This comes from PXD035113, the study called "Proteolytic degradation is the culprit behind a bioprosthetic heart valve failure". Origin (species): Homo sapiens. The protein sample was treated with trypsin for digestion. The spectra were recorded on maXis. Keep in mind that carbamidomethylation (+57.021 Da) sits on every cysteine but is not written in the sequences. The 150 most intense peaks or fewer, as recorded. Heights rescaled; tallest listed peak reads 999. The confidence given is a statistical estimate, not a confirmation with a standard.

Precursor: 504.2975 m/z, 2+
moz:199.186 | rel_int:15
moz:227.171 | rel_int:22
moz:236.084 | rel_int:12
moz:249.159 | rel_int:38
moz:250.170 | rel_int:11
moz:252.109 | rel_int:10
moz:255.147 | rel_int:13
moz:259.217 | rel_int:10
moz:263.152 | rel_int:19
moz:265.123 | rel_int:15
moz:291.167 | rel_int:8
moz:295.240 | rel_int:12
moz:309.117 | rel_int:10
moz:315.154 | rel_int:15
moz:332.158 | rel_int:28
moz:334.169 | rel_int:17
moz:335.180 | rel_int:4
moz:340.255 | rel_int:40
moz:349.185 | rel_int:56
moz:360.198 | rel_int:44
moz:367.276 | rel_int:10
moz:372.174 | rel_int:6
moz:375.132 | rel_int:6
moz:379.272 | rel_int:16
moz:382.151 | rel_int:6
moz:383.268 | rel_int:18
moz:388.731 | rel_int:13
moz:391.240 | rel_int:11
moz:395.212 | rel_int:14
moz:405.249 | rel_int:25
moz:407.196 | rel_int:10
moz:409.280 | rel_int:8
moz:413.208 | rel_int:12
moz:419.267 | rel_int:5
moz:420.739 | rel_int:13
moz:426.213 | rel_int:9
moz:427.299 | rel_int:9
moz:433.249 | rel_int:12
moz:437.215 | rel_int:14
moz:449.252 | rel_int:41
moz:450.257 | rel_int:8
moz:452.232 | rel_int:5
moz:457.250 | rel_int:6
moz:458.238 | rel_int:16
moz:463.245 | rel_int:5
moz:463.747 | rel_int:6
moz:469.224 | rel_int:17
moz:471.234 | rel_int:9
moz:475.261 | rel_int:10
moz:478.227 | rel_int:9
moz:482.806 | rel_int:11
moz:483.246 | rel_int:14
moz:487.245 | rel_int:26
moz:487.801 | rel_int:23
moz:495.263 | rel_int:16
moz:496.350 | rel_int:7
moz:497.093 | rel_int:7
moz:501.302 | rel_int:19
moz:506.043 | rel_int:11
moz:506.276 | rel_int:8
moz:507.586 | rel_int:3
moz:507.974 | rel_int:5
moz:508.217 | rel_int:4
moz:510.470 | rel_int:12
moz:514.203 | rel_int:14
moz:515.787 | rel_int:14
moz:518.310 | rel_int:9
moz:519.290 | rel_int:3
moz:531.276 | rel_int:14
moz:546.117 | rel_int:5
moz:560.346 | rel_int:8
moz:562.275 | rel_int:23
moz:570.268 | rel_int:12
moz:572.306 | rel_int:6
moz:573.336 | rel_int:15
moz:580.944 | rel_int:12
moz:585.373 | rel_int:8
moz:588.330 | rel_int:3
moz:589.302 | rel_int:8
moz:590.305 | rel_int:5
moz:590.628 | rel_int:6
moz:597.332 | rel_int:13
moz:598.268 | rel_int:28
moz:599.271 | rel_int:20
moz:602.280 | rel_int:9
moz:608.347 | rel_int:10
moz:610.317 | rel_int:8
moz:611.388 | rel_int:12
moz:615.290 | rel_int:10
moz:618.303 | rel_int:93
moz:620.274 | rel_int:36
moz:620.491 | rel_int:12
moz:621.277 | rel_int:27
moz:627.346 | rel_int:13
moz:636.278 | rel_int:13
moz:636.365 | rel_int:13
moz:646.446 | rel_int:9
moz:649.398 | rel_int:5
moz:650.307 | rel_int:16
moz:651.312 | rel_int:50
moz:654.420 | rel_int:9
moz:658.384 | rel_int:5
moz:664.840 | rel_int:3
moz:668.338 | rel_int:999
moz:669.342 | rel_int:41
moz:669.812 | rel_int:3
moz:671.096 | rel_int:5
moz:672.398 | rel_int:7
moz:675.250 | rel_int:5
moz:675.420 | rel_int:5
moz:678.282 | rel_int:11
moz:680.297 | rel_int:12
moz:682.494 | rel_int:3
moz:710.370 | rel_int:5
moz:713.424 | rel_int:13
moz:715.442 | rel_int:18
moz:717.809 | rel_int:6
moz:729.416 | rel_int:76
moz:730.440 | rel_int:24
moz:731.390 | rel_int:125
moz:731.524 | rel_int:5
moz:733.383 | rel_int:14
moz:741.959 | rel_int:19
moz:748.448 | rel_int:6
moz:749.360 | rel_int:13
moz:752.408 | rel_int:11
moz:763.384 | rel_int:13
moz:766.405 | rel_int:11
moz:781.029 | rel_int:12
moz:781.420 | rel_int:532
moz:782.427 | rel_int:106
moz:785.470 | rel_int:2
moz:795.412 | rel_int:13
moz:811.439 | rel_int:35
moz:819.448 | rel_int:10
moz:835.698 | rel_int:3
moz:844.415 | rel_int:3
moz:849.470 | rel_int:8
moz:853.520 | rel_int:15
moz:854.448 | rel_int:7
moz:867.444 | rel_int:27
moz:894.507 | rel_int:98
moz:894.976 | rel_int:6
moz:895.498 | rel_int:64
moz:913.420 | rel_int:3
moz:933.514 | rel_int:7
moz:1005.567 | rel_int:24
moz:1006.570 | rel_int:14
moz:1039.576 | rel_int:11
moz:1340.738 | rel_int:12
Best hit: ILLTFSTGR (confidence 0.75)
Neutral mass: 1006.580 Da
Fragment assignments:
227.171,b2
340.255,b3
651.312,y6-NH3
668.338,y6
669.342,y6+i
675.420,b6
781.420,y7
782.427,y7+i
894.507,y8